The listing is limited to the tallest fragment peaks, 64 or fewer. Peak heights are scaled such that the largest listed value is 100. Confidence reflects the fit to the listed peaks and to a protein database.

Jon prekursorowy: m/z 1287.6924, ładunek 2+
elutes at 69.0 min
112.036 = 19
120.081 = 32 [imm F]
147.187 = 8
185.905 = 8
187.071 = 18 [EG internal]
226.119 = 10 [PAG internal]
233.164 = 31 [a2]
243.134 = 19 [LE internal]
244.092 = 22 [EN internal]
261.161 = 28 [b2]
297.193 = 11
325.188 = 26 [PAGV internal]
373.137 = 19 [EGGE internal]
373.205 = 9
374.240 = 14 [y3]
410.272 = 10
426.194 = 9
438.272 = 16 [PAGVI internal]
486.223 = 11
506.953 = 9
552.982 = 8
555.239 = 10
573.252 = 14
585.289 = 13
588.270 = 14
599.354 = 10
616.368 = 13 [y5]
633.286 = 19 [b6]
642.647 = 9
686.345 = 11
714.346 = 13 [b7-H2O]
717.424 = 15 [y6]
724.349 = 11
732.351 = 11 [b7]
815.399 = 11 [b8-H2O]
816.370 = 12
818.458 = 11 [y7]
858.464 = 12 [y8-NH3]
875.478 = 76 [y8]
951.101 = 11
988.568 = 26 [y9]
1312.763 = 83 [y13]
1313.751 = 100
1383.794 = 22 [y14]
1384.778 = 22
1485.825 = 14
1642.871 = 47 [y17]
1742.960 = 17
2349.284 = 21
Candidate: FLEGGEVTVSATAPAGVIGTTLENLK
Confidence in the match: 90%
Calculated mass: 2573.3588 Da | Bonds covered: 12 of 25 | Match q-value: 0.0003 | Neutral mass: 2573.370 Da | Residues the ladder does not order: F1-L2, E3-E6, T8-V9, S10-T12, P14-V17, L22-E23, N24-K26

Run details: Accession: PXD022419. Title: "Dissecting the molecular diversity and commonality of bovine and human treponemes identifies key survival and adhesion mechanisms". Recorded for this sample: organism: Treponema pedis; material: cell pellet. Digestion enzyme: trypsin. Tandem mass spectra were obtained on Q Exactive.